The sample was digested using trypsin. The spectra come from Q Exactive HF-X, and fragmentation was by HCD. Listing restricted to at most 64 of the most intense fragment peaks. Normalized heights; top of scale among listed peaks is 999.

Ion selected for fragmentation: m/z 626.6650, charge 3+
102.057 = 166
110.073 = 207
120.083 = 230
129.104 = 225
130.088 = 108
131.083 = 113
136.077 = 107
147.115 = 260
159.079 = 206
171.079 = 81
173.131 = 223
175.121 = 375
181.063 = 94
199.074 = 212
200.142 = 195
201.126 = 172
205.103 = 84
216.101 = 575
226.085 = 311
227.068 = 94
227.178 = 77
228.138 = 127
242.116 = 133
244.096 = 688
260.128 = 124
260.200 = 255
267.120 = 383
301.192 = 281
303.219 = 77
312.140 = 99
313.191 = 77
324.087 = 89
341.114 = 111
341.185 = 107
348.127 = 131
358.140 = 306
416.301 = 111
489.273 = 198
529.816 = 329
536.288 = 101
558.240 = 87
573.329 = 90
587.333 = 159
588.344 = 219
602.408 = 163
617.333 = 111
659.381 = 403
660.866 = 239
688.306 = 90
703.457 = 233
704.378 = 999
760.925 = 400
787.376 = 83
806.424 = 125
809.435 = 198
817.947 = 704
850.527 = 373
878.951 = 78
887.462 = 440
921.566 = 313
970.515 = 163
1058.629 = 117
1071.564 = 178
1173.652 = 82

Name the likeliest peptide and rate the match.
NENISFDHAFTSVLKR
P(correct): 0.99

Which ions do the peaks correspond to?
- y1 +R, 175.121
- y2 +K, 303.219
- y3 +L, 416.301
- y5 +SV, 602.408
- y6 +T, 703.457
- y7 +F, 850.527
- y8 +A, 921.566
- y9 +H, 1058.629
- y9^2+, 529.816
- y10 +D, 1173.652
- y10^2+, 587.333
- y11^2+ +F, 660.866
- y12^2+ +S, 704.378
- y13^2+ +I, 760.925
- y14^2+ +N, 817.947
- b2 +NE, 244.096
- b3 +N, 358.140
- y3-17^2+, 200.142
- y14-17^2+, 809.435
- b2-18, 226.085
- b2-17, 227.068
- b3-17, 341.114
- b6-17, 688.306
- a2, 216.101
- IS-28 internal, 173.131
- IS internal, 201.126
- NI internal, 228.138
- imm E, 102.057
- imm H, 110.073
- imm F, 120.083

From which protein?
2,3-bisphosphoglycerate-dependent phosphoglycerate mutase (gpmA, A0A1D2LKI9, Brochothrix thermosphacta), residues 44 to 59.